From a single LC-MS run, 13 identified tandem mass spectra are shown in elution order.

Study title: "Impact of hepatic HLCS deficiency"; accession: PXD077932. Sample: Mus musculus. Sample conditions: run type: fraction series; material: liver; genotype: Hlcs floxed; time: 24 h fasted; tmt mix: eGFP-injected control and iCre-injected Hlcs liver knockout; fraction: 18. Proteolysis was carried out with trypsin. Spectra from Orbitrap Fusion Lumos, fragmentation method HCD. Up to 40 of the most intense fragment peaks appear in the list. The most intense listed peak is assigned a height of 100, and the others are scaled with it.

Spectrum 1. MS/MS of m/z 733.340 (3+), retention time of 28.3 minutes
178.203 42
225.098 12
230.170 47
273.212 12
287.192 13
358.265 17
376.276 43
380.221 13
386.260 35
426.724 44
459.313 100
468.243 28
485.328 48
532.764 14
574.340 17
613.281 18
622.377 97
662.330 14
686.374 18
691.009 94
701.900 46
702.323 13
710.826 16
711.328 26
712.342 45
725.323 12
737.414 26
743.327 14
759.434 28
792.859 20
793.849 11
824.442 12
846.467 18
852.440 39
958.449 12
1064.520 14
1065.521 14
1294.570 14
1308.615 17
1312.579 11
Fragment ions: y1 +K(+229.16) (376.28), y3 +YM(+15.99) (686.37), b1 +(+229.16)-G (287.19), b2 +V (386.26), b3 +V (485.33), b5 +HD (737.41), b6 +D (852.44), b6²⁺ (426.72), y2-CH4SO (459.31), y3-CH4SO (622.38), y4-CH4SO (759.43), y5-CH4SO (846.47), b8-CH4SO (1064.52), a2 (358.27), a6 (824.44), intact tag (230.17), b8-CH4SO iso1 (1065.52)
Proposed peptides:
1. (+229.16)-GVVHDDM(+15.99)EC(+57.02)SHYM(+15.99)K(+229.16)	0.99
PTMs: a TMT 6/10/11-plex tag on the N-terminus, oxidation on M7, carbamidomethylation on C9, oxidation on M13 and a TMT 6/10/11-plex tag on K14; Elemental formula: C86[13C]8H146N22[15N]2O30S3; Monoisotopic mass: 2197.0008 Da; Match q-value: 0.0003; Measured neutral mass: 2196.998 Da

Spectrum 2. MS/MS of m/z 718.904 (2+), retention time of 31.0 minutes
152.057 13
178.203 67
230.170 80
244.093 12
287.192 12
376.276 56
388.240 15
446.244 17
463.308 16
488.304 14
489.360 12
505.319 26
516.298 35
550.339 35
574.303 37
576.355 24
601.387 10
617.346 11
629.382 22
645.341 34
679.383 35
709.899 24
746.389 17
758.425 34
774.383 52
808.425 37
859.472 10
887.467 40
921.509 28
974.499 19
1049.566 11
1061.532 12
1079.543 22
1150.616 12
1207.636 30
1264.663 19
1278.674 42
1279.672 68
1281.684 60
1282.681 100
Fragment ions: y1 +K(+229.16) (376.28), y2 +S (463.31), y3 +S (550.34), y4 +E (679.38), y5 +E (808.43), y6 +L (921.51), y7 +Q (1049.57), y8 +T (1150.62), b1 +(+229.16)-G (287.19), b2 +T (388.24), b3 +Q (516.30), b4 +L (629.38), b5 +E (758.43), b6 +E (887.47), b7 +S (974.50), b8 +S (1061.53), a3 (488.30), a4 (601.39), a6 (859.47), precursor-H2O²⁺ (709.90), intact tag (230.17)
Proposed peptides:
1. (+229.16)-GTQLEESSK(+229.16)	0.99
PTMs: a TMT 6/10/11-plex tag on the N-terminus and a TMT 6/10/11-plex tag on K9; Elemental formula: C55[13C]8H107N13[15N]2O22; Monoisotopic mass: 1435.7924 Da; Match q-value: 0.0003; Measured neutral mass: 1435.793 Da

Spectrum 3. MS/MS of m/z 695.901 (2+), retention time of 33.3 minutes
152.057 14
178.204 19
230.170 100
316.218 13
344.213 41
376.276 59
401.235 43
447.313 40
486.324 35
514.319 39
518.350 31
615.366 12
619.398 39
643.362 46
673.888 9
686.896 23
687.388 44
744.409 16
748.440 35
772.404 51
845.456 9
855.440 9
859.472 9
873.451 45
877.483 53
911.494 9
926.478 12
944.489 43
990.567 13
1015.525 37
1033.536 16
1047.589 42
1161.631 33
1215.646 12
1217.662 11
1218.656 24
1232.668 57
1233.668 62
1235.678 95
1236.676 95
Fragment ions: y1 +K(+229.16) (376.28), y2 +A (447.31), y3 +A (518.35), y4 +T (619.40), y5 +E (748.44), y6 +E (877.48), y7 +I (990.57), y8 +G (1047.59), b1 +(+229.16)-N (344.21), b2 +G (401.24), b3 +I (514.32), b4 +E (643.36), b5 +E (772.40), b6 +T (873.45), b7 +A (944.49), b8 +A (1015.53), y6-H2O (859.47), b6-H2O (855.44), b7-H2O (926.48), a1 (316.22), a3 (486.32), a4 (615.37), a5 (744.41), a6 (845.46), precursor-H2O²⁺ (686.90), precursor-NH3²⁺ (687.39), intact tag (230.17)
Proposed peptides:
1. (+229.16)-NGIEETAAK(+229.16)	0.99
PTMs: a TMT 6/10/11-plex tag on the N-terminus and a TMT 6/10/11-plex tag on K9; Elemental formula: C54[13C]8H105N13[15N]2O20; Monoisotopic mass: 1389.7869 Da; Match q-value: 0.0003; Measured neutral mass: 1389.787 Da

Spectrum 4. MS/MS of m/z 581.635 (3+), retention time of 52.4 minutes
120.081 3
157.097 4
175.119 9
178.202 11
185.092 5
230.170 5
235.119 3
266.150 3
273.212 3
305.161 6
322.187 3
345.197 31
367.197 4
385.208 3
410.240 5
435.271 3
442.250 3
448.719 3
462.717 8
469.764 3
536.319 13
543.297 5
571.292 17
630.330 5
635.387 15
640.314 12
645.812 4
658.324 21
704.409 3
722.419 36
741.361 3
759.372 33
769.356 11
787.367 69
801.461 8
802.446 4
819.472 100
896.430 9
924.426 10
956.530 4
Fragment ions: y1 +R (175.12), y2 +F (322.19), y3 +L (435.27), y4 +T (536.32), y5 +V (635.39), y6 +S (722.42), y7 +P (819.47), y7²⁺ (410.24), y8 +H (956.53), b1 +(+229.16)-D (345.20), b2 +P (442.25), b3 +E (571.29), b4 +S (658.32), b5 +E (787.37), b6 +H (924.43), b6²⁺ (462.72), y2-NH3 (305.16), y6-H2O (704.41), y7-H2O (801.46), y7-NH3 (802.45), y8-H2O²⁺ (469.76), b4-H2O (640.31), b5-H2O (769.36), b10-H2O²⁺ (645.81), a4 (630.33), a5 (759.37), a6 (896.43), int PS-CO (157.10), int PS (185.09), int HP (235.12), int PSVT (385.21), imm. F (120.08), intact tag (230.17)
Proposed peptides:
1. (+229.16)-DPESEHPSVTLFR	0.99
PTMs: a TMT 6/10/11-plex tag on the N-terminus; Elemental formula: C74[13C]4H120N19[15N]O25; Monoisotopic mass: 1741.8838 Da; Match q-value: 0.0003; Measured neutral mass: 1741.883 Da

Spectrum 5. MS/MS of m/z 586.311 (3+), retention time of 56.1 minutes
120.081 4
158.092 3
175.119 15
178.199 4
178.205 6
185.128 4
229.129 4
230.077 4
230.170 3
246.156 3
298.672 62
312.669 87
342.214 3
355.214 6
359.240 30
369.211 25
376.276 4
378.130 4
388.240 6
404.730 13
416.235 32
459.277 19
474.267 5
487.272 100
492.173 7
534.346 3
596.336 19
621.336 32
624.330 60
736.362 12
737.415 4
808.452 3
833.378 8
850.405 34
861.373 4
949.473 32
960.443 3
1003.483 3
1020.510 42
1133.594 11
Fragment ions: y1 +R (175.12), y2 +A (246.16), y3 +L (359.24), y4 +D (474.27), y5 +F (621.34), y6 +D (736.36), y7 +N (850.41), y8 +V (949.47), y9 +A (1020.51), y10 +L (1133.59), b2 +(+229.16)-GE (416.24), b3 +A (487.27), b4 +H (624.33), b4²⁺ (312.67), b5 +L (737.42), b5²⁺ (369.21), b6 +A (808.45), b6²⁺ (404.73), y1-NH3 (158.09), y2-NH3 (229.13), y3-NH3 (342.21), y7-NH3 (833.38), y9-NH3 (1003.48), a2 (388.24), a3 (459.28), a4 (596.34), int LA (185.13), int ND (230.08), int DFD (378.13), int NDFD (492.17), imm. F (120.08), intact tag (230.17)
Proposed peptides:
1. (+229.16)-GEAHLAVNDFDLAR	0.99
PTMs: a TMT 6/10/11-plex tag on the N-terminus; Elemental formula: C74[13C]4H122N21[15N]O24; Monoisotopic mass: 1755.9107 Da; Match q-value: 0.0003; Measured neutral mass: 1755.911 Da

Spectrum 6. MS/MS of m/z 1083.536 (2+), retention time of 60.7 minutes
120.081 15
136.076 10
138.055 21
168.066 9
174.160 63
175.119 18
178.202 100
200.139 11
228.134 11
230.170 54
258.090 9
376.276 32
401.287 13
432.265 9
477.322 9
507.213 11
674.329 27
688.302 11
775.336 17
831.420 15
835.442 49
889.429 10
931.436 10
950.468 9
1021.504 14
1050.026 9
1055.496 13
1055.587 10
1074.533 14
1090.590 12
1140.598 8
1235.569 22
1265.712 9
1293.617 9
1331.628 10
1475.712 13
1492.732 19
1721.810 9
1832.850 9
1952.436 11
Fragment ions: y1 +R (175.12), y7 (835.44), y8 +D (950.47), y9 +A (1021.50), y13 (1492.73), y15 +ND (1721.81), b5 (674.33), b7 +QE (931.44), b11 (1331.63), y13-NH3 (1475.71), y17-NH3 (1832.85), precursor-H2O²⁺ (1074.53), imm. F (120.08), intact tag (230.17)
Proposed peptides:
1. (+229.16)-SGANDQETLADNIQAFSR	0.90
PTMs: a TMT 6/10/11-plex tag on the N-terminus; Elemental formula: C87[13C]4H145N26[15N]O34; Monoisotopic mass: 2165.0552 Da; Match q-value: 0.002; Measured neutral mass: 2165.057 Da

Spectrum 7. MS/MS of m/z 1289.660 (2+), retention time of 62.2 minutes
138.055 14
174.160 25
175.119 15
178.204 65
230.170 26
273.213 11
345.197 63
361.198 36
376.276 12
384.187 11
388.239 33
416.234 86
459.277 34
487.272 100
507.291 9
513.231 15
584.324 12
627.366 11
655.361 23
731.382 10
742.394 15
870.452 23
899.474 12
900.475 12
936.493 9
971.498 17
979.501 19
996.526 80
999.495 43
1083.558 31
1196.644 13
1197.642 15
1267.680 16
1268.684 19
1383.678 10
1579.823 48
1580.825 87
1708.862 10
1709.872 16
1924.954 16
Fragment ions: y1 +R (175.12), y2 +W (361.20), y6 (731.38), y8 +PA (899.47), y9 +P (996.53), y10 +S (1083.56), y11 +L (1196.64), y12 +A (1267.68), y15 +PSQ (1579.82), y16 +E (1708.86), b1 +(+229.16)-D (345.20), b2 +A (416.23), b3 +A (487.27), b4 +P (584.32), b5 +A (655.36), b6 +S (742.39), b7 +Q (870.45), b8 +E (999.50), y9-NH3 (979.50), a2 (388.24), a3 (459.28), a5 (627.37), a8 (971.50), int PASQ (384.19), int PPAGLA (507.29), int PASQE (513.23), intact tag (230.17), y8 iso1 (900.48), y11 iso1 (1197.64), y12 iso1 (1268.68), y15 iso1 (1580.83), y16 iso1 (1709.87)
Proposed peptides:
1. (+229.16)-DAAPASQEPSQALSPPAGLAEWR	0.99
PTMs: a TMT 6/10/11-plex tag on the N-terminus; Elemental formula: C110[13C]4H177N30[15N]O37; Monoisotopic mass: 2577.3026 Da; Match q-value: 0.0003; Measured neutral mass: 2577.305 Da

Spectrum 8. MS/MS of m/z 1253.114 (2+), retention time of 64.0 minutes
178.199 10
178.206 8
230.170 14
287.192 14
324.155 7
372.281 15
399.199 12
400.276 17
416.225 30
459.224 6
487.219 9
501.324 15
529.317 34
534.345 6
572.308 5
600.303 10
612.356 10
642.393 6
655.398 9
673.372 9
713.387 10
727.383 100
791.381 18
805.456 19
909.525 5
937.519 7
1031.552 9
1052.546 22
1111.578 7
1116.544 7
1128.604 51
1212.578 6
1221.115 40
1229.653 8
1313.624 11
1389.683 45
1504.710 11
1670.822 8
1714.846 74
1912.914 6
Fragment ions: y4 (416.23), y6 +IL (642.39), y7 +Y (805.46), y9 +PE (1031.55), y10 +P (1128.60), y11 +T (1229.65), y12 +C(+57.02) (1389.68), y13 +D (1504.71), y15 +PI (1714.85), b1 +(+229.16)-G (287.19), b2 +L (400.28), b3 +E (529.32), b5 +M(+15.99)D (791.38), b8 +PID (1116.54), y4-NH3 (399.20), y10-NH3 (1111.58), y17-CH4SO (1912.91), b4-CH4SO (612.36), b5-CH4SO (727.38), b7-CH4SO (937.52), b8-CH4SO (1052.55), b9-CH4SO (1212.58), b10-CH4SO (1313.62), a2 (372.28), a3 (501.32), precursor-CH4SO²⁺ (1221.12), int PPE (324.16), int PPEY (487.22), int PPEYI (600.30), int PPEYIL (713.39), intact tag (230.17)
Proposed peptides:
1. (+229.16)-GLEM(+15.99)DPIDC(+57.02)TPPEYILPGSR	0.99
PTMs: a TMT 6/10/11-plex tag on the N-terminus, oxidation on M4 and carbamidomethylation on C9; Elemental formula: C106[13C]4H174N25[15N]O36S2; Monoisotopic mass: 2504.2130 Da; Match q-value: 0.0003; Measured neutral mass: 2504.213 Da

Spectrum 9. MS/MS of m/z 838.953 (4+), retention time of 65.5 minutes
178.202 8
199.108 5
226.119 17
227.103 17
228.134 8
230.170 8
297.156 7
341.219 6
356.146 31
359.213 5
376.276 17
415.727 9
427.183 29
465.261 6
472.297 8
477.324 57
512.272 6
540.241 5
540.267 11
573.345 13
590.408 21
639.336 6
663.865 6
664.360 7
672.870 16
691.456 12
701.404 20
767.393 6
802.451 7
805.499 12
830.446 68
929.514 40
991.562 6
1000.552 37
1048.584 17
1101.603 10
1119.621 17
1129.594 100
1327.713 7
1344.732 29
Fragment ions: y1 +K(+229.16) (376.28), y2 +T (477.32), y3 +I (590.41), y4 +T (691.46), y5 +N (805.50), y7 +GE (991.56), y8 +G (1048.58), y9 +A (1119.62), y11 +PQ (1344.73), y11²⁺ (672.87), b1 +(+229.16)-E (359.21), b2 +L (472.30), b3 +T (573.35), b4 +Q (701.40), b5 +E (830.45), b6 +V (929.51), b7 +A (1000.55), b8 +E (1129.59), y9-H2O (1101.60), y11-NH3 (1327.71), y11-H2O²⁺ (663.87), y11-NH3²⁺ (664.36), a5 (802.45), int EP-CO (199.11), int PQ (226.12), int EP (227.10), int VQ (228.13), int PQA (297.16), int IVQ (341.22), int EPE (356.15), int AEPE (427.18), int PQAGGE (540.24), int PEEAI (540.27), int PEEAIV (639.34), intact tag (230.17)
Proposed peptides:
1. (+229.16)-ELTQEVAEPEEAIVQIPQAGGENTITK(+229.16)	0.99
PTMs: a TMT 6/10/11-plex tag on the N-terminus and a TMT 6/10/11-plex tag on K27; Elemental formula: C140[13C]8H244N34[15N]2O51; Monoisotopic mass: 3351.7815 Da; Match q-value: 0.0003; Measured neutral mass: 3351.783 Da

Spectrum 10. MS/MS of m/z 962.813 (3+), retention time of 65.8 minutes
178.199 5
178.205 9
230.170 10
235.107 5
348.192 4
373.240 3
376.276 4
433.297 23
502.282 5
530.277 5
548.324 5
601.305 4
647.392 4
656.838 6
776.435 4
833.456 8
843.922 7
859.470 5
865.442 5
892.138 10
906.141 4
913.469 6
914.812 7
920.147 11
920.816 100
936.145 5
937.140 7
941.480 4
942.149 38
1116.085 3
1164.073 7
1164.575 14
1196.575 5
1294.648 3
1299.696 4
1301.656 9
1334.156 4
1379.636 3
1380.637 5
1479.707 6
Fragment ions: y1 +K(+229.16) (376.28), y2 +G (433.30), y3 +D (548.32), y4 +V (647.39), y5 +E (776.44), b3 +(+229.16)-GNE (530.28), y6-CH4SO (859.47), y10-CH4SO (1299.70), a2 (373.24), a3 (502.28), precursor-CH4SO³⁺ (941.48), intact tag (230.17)
Proposed peptides:
1. (+229.16)-GNEM(+15.99)SEVLRDFPELTM(+15.99)EVDGK(+229.16)	0.90
PTMs: a TMT 6/10/11-plex tag on the N-terminus, oxidation on M4, oxidation on M16 and a TMT 6/10/11-plex tag on K21; Elemental formula: C117[13C]8H202N28[15N]2O43S2; Monoisotopic mass: 2885.4193 Da; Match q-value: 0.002; Measured neutral mass: 2885.417 Da

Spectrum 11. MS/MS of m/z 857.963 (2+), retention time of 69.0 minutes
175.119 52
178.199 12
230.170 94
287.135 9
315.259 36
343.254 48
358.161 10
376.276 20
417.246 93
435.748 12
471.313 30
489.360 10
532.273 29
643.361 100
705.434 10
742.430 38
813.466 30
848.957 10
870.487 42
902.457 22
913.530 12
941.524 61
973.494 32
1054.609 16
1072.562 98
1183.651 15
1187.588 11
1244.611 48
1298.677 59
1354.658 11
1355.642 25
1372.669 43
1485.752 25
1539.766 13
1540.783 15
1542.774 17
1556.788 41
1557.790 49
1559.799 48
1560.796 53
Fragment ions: y1 +R (175.12), y3 +LE (417.25), y4 +D (532.27), y8 (902.46), y9 +A (973.49), y10 +V (1072.56), y11 +D (1187.59), y12 +G (1244.61), y13 +Q (1372.67), b1 +(+229.16)-L (343.25), b2 +Q (471.31), b4 +GD (643.36), b5 +V (742.43), b6 +A (813.47), b7 +G (870.49), b8 +A (941.52), b9 +L (1054.61), b10 +E (1183.65), b11 +D (1298.68), y2-NH3 (287.14), y13-H2O (1354.66), y13-NH3 (1355.64), a1 (315.26), a8 (913.53), precursor-H2O²⁺ (848.96), int LED (358.16), intact tag (230.17)
Proposed peptides:
1. (+229.16)-LQGDVAGALEDLER	0.99
PTMs: a TMT 6/10/11-plex tag on the N-terminus; Elemental formula: C70[13C]4H124N19[15N]O26; Monoisotopic mass: 1713.9100 Da; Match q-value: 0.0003; Measured neutral mass: 1713.911 Da

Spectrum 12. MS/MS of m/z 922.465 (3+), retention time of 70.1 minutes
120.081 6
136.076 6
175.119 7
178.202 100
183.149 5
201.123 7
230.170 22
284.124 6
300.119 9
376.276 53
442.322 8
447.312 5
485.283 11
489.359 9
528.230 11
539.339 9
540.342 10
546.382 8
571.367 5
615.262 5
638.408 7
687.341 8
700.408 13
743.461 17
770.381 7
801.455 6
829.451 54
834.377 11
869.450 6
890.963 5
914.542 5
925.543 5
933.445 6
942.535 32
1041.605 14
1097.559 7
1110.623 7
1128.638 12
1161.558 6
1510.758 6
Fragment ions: y1 +R (175.12), b2 +(+229.16)-LV (442.32), b3 +E (571.37), b4 +E (700.41), b5 +E (829.45), b6 +I (942.54), b7 +V (1041.61), b8 +S (1128.64), y5-CH4SO (485.28), y7-CH4SO (687.34), y8-CH4SO (834.38), y9-CH4SO (933.45), y11-CH4SO (1161.56), b8-H2O (1110.62), a5 (801.46), a6 (914.54), int PSD (300.12), int PSDLD (528.23), intact tag (230.17)
Proposed peptides:
1. (+229.16)-LVEEEIVSPSDLDLVM(+15.99)SDGLGM(+15.99)R	0.90
PTMs: a TMT 6/10/11-plex tag on the N-terminus, oxidation on M16 and oxidation on M22; Elemental formula: C114[13C]4H198N27[15N]O43S2; Monoisotopic mass: 2764.3714 Da; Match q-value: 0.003; Measured neutral mass: 2764.373 Da

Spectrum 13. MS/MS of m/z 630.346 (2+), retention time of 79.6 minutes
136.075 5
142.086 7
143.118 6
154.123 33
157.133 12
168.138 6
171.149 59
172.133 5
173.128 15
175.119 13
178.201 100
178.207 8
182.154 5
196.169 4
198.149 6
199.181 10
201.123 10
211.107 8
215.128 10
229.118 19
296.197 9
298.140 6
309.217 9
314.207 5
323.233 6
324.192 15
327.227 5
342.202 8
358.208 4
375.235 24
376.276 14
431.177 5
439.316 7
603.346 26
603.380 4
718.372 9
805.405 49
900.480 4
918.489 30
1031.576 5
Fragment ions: y1 +R (175.12), y3 +SL (375.24), y5 +LD (603.35), y6 +D (718.37), y7 +S (805.41), y8 +I (918.49), y9 +L (1031.58), b1 +(+42.01)-V (142.09), b2 +S (229.12), b3 +L (342.20), y3-NH3 (358.21), y8-H2O (900.48), b2-H2O (211.11), b3-H2O (324.19), a2 (201.12), a3 (314.21), int SDLD (431.18)
Proposed peptides:
1. (+42.01)-VSLISDLDSLR	0.99
PTMs: acetylation on the N-terminus; Elemental formula: C54H94N14O20; Monoisotopic mass: 1258.6769 Da; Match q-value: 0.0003; Measured neutral mass: 1258.677 Da